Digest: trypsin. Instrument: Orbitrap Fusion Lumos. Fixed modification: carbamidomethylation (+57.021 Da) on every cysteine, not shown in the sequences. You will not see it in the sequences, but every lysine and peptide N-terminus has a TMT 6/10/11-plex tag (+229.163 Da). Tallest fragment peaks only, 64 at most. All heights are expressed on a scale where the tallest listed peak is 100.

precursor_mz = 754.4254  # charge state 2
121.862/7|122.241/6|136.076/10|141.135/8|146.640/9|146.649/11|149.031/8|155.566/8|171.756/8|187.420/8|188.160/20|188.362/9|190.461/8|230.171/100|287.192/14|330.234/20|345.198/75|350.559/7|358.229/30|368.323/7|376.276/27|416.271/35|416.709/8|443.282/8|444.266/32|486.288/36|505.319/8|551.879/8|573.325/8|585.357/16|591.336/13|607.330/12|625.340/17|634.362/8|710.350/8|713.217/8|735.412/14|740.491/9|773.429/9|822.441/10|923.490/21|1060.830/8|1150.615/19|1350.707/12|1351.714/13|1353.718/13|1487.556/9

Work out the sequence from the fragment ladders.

The precursor's neutral mass is 1506.836 Da, given m/z 754.4254 and charge 2+.

y series | from C-terminus | start H2O + H+ (19.018):
y1 376.276: +357.258 = K(+229.16)
y2 505.319: +129.043 = E
y3 634.362: +129.043 = E
y4 735.412: +101.050 = T
y5 822.441: +87.029 = S
y6 923.490: +101.049 = T
y8 1150.615: +227.125 = a gap that fits A + R, or L/I + N, or Q + V (order open)
Final y -> MH+: 357.23 = Q with the terminal +229.16

b series, N-terminal residue first, counted from a proton (1.007):
b1 358.229: +357.222 = Q with the terminal +229.16
b2 486.288: +128.059 = Q
b3 585.357: +99.069 = V

With a calculated mass of 1506.830 Da, QQVTSTEEK is the matched peptide.

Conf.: high, 99%
Explained peaks: cleaved tag at 230.171, a1+ at 330.234, b1+ at 358.229, y1+ at 376.276, b2+ at 486.288, y2+ at 505.319, b3+ at 585.357, y3+ at 634.362, y4+ at 735.412, y5+ at 822.441, y6+ at 923.490, y8+ at 1150.615